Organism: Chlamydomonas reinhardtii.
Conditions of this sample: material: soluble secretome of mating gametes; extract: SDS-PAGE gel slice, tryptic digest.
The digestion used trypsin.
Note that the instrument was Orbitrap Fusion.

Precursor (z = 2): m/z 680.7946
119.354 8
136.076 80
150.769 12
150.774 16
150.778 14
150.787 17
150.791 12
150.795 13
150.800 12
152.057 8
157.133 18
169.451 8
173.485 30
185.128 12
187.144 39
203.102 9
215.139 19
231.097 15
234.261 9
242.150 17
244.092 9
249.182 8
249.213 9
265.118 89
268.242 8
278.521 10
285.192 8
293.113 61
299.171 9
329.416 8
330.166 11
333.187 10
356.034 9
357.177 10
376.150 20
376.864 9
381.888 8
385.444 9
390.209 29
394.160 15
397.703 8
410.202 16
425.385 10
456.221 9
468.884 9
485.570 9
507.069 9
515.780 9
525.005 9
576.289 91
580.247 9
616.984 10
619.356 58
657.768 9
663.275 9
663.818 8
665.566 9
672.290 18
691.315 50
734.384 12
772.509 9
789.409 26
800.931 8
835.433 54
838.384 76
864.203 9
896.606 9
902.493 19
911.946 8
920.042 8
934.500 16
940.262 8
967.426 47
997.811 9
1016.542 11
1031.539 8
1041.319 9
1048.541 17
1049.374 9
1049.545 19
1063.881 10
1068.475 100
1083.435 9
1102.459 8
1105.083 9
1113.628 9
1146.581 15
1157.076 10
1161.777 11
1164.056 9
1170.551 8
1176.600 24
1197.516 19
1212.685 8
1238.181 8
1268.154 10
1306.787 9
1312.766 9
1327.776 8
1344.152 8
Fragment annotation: 333.187: y3 +GTR | 390.209: y4 +G | 576.289: y5 +W | 691.315: y6 +D | 838.384: y7 +F | 967.426: y8 +E | 1068.475: y9 +T | 1197.516: y10 +E | 293.113: b2 +YE | 394.160: b3 +T | 376.150: b3-H2O | 265.118: a2 | 136.076: Imm-Y
Leading candidate: YETEFDWGGTR
Confidence in the match: very high
Runners-up: none
Mods: none
Calculated mass: 1359.5731 Da
Matched intensity: 39%
Bonds covered: 8 of 10
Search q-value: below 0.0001